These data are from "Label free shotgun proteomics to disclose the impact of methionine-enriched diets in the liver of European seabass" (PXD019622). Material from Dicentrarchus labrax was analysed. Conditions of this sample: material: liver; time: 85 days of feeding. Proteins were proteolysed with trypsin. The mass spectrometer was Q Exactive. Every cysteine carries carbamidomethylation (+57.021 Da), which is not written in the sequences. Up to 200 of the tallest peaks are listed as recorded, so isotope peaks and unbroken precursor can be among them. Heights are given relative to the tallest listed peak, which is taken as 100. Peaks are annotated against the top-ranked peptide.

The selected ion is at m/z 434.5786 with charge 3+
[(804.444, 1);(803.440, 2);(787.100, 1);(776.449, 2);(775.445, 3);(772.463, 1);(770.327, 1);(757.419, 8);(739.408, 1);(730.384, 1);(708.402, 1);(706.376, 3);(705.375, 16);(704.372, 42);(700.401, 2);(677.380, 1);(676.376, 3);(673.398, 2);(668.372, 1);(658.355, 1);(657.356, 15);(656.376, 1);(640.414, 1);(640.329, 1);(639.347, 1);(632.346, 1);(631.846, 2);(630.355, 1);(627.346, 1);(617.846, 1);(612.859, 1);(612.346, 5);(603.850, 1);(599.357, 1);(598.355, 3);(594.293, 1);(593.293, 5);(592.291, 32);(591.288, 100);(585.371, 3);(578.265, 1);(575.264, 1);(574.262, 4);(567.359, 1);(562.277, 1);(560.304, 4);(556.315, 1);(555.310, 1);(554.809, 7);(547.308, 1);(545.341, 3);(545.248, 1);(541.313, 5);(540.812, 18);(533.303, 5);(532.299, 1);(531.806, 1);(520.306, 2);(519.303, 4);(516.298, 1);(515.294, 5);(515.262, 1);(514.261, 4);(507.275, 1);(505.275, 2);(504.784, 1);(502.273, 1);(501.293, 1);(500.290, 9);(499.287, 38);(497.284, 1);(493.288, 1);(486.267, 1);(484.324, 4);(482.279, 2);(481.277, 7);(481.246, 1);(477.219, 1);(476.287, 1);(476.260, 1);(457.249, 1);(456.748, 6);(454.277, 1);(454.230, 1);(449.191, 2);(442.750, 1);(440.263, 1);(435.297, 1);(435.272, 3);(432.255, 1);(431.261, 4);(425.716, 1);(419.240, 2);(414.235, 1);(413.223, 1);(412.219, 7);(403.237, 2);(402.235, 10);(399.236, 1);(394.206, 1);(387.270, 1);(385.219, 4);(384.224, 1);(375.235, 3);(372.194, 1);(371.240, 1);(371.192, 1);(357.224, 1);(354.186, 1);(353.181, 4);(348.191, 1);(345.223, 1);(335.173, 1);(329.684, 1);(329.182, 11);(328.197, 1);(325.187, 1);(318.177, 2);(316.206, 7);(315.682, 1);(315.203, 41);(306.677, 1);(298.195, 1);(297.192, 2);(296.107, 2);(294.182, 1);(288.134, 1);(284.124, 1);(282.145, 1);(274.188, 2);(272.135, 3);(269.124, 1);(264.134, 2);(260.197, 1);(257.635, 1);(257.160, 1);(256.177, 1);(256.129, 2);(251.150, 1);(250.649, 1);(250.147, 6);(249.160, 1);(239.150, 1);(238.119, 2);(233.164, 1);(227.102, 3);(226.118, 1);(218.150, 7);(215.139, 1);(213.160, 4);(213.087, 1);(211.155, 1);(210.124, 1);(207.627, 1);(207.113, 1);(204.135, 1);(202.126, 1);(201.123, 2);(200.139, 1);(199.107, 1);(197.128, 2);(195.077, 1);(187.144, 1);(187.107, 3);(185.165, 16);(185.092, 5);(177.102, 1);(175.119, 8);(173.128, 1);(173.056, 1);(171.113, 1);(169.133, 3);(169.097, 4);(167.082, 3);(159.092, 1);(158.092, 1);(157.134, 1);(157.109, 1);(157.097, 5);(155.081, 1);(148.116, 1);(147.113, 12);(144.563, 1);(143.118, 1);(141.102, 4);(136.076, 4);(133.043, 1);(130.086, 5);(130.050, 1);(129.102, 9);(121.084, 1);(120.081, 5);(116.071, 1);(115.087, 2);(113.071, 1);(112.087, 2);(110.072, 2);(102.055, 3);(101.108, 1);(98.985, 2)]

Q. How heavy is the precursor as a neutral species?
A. 1300.714 Da; that is (m/z − 1.00728) times 3.

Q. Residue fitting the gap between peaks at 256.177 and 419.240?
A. For a gap of 163.063, the match is tyrosine (Y), with residue mass 163.063.

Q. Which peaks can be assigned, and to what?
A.
  591.288 b5
  704.372 b6
  315.203 y3
  499.287 y5
  592.291 b5 isotope
  705.375 b6 isotope
  185.165 internal IV-CO
  147.113 y1
  402.235 y4
  500.290 y5 isotope
  129.102 y1-H2O
  316.206 y3 isotope
  481.277 y5-H2O
  218.150 y2
  250.147 y5++
  120.081 b2-NH3++
  593.293 b5 2nd isotope
  185.092 internal PS
  130.086 y1-NH3
  157.097 internal PS-CO
  353.181 internal PSPA
  169.097 internal PA
  141.102 internal PA-CO
  574.262 b5-NH3
  213.160 internal IV
  136.076 immonium Y
  167.082 internal PS-H2O
  598.355 y6
  706.376 b6 2nd isotope
  169.133 internal VP-CO
  775.445 a7
  676.376 a6
  297.192 y3-H2O
  112.087 immonium R-NH3
  803.440 b7
  201.123 y2-NH3
  403.237 y4 isotope
  264.134 internal PSP-H2O
  197.128 internal VP
  776.449 a7 isotope
  419.240 b3
  238.119 internal SPA-H2O
  482.279 y5-H2O isotope
  256.129 internal SPA
  804.444 b7 isotope
  476.260 b4
  384.224 y4-H2O
  200.139 y2-H2O
  501.293 y5 2nd isotope
  256.177 b2
  677.380 a6 isotope
  282.145 internal PSP
  239.150 b2-NH3
  250.649 y5++ isotope
  173.056 internal GD
  575.264 b5-NH3 isotope
  354.186 internal PSPA isotope
  148.116 y1 isotope
  101.108 immonium K
  594.293 b5 3rd isotope
  298.195 y3-H2O isotope
  599.357 y6 isotope
  210.124 b3++

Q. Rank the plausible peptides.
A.
#1 RVYGDIVPSPAK (0.99)

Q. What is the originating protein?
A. Succinate-semialdehyde dehydrogenase (A0A8P4G5P1), residues 165 to 176; it is shared, with other genes numbering 4.